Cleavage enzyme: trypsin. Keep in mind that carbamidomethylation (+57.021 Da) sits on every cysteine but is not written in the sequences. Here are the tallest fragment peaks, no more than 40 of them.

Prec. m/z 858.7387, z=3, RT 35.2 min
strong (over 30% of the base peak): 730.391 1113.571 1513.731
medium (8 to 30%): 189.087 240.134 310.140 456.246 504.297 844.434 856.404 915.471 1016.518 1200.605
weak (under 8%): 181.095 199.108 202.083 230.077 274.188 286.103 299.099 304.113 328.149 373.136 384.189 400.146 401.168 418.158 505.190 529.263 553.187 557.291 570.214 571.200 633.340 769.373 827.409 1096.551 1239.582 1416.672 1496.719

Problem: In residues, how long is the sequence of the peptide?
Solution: 24 residues.

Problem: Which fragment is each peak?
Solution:
ion	m/z
y2 +VR	274.188
y4 +MV	504.297
y5 +E	633.340
y6 +P	730.391
y7 +N	844.434
y8 +A	915.471
y9 +T	1016.518
y10 +P	1113.571
y10^2+	557.291
y11 +S	1200.605
y13 +SE	1416.672
y14 +P	1513.731
b2 +ST	189.087
b3 +D	304.113
b4 +N	418.158
b5 +S	505.190
y7-NH3	827.409
y10-NH3	1096.551
y14-NH3	1496.719
b3-H2O	286.103
b4-H2O	400.146
int(TP-H2O)	181.095
int(TP)	199.108
int(NS)	202.083
int(DN)	230.077
int(PTE-H2O)	310.140
int(PTE)	328.149
int(PTAN)	384.189
int(PSES)	401.168
int(PTEK)	456.246

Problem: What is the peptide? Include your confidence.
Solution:
1. STDNSTPTEKPSESPTANPEMVVR, 0.99

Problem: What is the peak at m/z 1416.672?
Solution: The ion y13 accounts for m/z 1416.672: the last 13 residues (SESPTANPEMVVR), charge 1+.

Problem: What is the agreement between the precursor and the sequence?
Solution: Calculation gives m/z 858.7378, hence an error of +1.1 ppm.

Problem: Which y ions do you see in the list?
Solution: y2, y4, y5, y6, y7, y8, y9, y10, y11, y13 and y14.